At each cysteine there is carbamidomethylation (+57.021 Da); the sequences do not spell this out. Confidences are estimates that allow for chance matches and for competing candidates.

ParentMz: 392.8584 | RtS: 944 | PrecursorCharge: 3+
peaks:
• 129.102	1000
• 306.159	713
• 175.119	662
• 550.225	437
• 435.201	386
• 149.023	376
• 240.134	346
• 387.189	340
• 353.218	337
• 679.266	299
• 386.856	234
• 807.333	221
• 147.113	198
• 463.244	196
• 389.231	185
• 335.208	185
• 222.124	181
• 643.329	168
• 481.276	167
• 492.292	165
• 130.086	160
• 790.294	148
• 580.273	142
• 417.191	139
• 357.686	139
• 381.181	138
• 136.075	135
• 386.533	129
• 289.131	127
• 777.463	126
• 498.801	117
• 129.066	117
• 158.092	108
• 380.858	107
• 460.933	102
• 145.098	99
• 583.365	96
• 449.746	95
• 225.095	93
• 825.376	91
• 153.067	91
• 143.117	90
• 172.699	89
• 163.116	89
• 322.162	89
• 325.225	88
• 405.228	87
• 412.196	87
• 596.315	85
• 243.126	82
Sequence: QKLQEDEMR 0.99
Modifications: none; Explained intensity: 46%; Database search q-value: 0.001; Protein: UBX domain-containing protein 1 (LOC113830638, A0A061IF88); Location: 136-144; Organism: Cricetulus griseus
Assigned peaks: [(158.092, "y1-NH3"), (175.119, "y1"), (240.134, "b2-NH3"), (289.131, "y2-NH3"), (306.159, "y2"), (353.218, "b3-NH3"), (386.856, "parent-H2O^3"), (387.189, "parent-NH3^3"), (417.191, "y3-H2O"), (435.201, "y3"), (481.276, "b4-NH3"), (550.225, "y4"), (679.266, "y5"), (790.294, "y6-NH3"), (807.333, "y6")]

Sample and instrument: Organism: Cricetulus griseus. Experimental condition: strain: CHO-K1 (monoclonal antibody producing); material: cells; medium: SFM-II; treatment: 37 °C (no shift). enzyme=trypsin. Mass spectrometer Orbitrap Eclipse, fragmentation HCD.